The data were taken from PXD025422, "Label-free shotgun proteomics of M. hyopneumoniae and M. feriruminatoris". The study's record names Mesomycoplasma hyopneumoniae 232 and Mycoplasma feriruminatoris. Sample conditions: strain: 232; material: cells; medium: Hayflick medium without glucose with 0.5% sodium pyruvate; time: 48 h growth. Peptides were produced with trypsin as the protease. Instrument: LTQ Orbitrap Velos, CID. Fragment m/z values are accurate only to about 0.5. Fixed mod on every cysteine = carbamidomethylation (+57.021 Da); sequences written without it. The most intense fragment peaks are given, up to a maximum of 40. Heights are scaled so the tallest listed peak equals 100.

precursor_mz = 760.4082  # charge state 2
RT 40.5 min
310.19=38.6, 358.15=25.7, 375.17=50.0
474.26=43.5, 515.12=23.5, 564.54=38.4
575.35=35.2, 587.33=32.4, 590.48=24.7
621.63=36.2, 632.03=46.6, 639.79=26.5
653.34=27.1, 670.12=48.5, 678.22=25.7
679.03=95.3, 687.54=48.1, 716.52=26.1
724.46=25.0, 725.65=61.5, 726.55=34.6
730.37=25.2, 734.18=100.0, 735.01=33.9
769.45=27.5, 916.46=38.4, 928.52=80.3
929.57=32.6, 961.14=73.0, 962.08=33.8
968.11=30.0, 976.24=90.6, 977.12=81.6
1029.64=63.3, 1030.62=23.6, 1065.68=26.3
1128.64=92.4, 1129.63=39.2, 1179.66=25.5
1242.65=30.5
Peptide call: QLVNHGHFLVNNK (confidence 0.99)
Modified residues: none
Elemental formula: C68H106N22O18
Calculated monoisotopic mass: 1518.8055 Da
Intensity explained: 31%
Bond coverage: 8 of 12
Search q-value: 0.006
Species: Mesomycoplasma hyopneumoniae
Neutral mass: 1518.802 Da
Residues whose order the peaks leave open: Q1-L2, G6-F8
Explained peaks:
m/z 358.15: y3-NH3
m/z 375.17: y3
m/z 474.26: y4
m/z 575.35: b5-NH3
m/z 587.33: y5
m/z 590.48: y10^2+
m/z 639.79: y11^2+
m/z 687.54: b12^2+
m/z 769.45: b7-NH3
m/z 916.46: b8-NH3
m/z 928.52: y8
m/z 929.57: y8 iso1
m/z 1065.68: y9
m/z 1179.66: y10
m/z 1242.65: b11-NH3